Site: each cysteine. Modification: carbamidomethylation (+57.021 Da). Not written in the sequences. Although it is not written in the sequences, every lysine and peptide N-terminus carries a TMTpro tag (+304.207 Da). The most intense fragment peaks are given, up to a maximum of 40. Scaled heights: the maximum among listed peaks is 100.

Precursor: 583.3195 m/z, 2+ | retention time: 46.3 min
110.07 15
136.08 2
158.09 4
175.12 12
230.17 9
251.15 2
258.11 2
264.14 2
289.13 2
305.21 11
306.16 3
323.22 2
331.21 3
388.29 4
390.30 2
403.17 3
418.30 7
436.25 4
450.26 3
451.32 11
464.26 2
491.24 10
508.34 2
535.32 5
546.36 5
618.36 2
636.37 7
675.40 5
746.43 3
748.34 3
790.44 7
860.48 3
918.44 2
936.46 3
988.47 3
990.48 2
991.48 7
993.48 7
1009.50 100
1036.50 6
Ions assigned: 158.09: y1-NH3, 175.12: y1, 289.13: y2-NH3, 305.21: whole tag, 306.16: y2, 390.30: a1, 403.17: y3-NH3, 418.30: b1, 491.24: y4, 546.36: b2, 675.40: b3, 746.43: b4, 748.34: y6, 860.48: b5
Suggested sequence: LQEANMR
Conf.: high, 99%
Modified residues: only the fixed ones | Formula: C42[13C]7H85N13[15N]2O15S | Error: -0.1 ppm | Bond coverage: 6 of 6 | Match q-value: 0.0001 | Protein match: Rab GTPase-activating protein 1 (Rabgap1, A2AWA9) | Residues: 840-846 | Species: Mus musculus | Precursor neutral mass: 1164.624 Da

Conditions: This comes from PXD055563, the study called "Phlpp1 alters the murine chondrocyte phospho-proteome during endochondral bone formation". The sample was prepared from Mus musculus. Experimental condition: material: chondrocytes; extract: total protein (unenriched); fraction: 11. Digestion was done with trypsin. Acquired on Orbitrap Fusion Lumos.